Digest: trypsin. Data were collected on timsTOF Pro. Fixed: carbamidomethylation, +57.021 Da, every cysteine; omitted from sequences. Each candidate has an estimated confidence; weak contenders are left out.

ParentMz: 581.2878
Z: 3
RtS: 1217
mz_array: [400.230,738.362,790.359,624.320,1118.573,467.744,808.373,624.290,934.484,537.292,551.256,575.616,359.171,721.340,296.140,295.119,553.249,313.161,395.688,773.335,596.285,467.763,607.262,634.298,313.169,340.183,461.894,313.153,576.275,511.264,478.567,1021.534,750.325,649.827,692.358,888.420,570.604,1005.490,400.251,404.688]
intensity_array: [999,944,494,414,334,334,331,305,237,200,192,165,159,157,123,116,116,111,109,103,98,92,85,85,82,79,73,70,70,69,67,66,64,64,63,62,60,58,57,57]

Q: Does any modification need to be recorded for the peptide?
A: No, none to report.

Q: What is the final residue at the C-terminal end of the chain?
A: R = arginine.

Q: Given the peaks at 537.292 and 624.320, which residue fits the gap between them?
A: The step is 87.028; serine (S) has residue mass 87.032 and matches it.

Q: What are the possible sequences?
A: WATHGAPSPVNSHPQR (confidence 99%)

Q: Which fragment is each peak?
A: 313.15 -> GAPS internal; 359.17 -> b3; 395.69 -> b8-H2O 2+; 400.23 -> y3; 404.69 -> b8 2+; 467.74 -> y8 2+; 511.26 -> y9 2+; 537.29 -> y4; 551.26 -> b11-NH3 2+; 553.25 -> b5; 575.62 -> precursor-NH3 3+; 624.29 -> b6; 624.32 -> y5; 692.36 -> y13 2+; 721.34 -> b7; 738.36 -> y6; 790.36 -> b8-H2O; 808.37 -> b8; 934.48 -> y8; 1021.53 -> y9; 1118.57 -> y10

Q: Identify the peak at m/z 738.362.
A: The annotation at m/z 738.362 is y6, which stands for the last 6 residues (NSHPQR), charge 1+.